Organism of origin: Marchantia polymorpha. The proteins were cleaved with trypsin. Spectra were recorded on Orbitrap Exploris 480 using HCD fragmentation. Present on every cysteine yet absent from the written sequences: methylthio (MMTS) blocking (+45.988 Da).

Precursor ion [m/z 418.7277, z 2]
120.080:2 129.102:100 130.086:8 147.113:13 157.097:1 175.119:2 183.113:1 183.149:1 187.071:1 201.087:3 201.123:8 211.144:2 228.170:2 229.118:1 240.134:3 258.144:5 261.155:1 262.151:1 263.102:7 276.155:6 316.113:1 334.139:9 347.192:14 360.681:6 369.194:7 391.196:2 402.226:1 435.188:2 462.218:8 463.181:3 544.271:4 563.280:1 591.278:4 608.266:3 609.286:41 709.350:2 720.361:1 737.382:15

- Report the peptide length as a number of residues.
  Number of residues: 7.

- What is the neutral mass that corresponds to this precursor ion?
  835.441 Da, i.e. (m/z − 1.00728) × 2.

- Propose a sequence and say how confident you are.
  VKFDAEK
Estimated confidence: very strong, 98%

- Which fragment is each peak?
  129.10 (y1-H2O); 609.29 (y5); 737.38 (y6); 347.19 (y3); 147.11 (y1); 334.14 (int. FDA); 130.09 (y1-NH3); 462.22 (y4); 263.10 (int. FD); 369.19 (y6^2); 360.68 (y6-NH3^2); 276.16 (y2); 258.14 (y2-H2O); 544.27 (b5-NH3); 591.28 (y5-H2O); 463.18 (int. FDAE); 201.09 (int. AE); 120.08 (imm F); 228.17 (b2); 391.20 (int. KFD); 211.14 (b2-NH3); 316.11 (int. DAE); 720.36 (y6-NH3); 187.07 (int. DA)

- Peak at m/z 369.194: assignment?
  Assignment for m/z 369.194: y6^2, i.e. the last 6 residues (KFDAEK), charge 2+.

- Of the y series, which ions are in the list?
  y1, y2, y3, y4, y5 and y6.

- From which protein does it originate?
  Calnexin (AXG93_1838s1180, A0A176WEY4), residues 416 to 422; it is shared, with other genes numbering 1.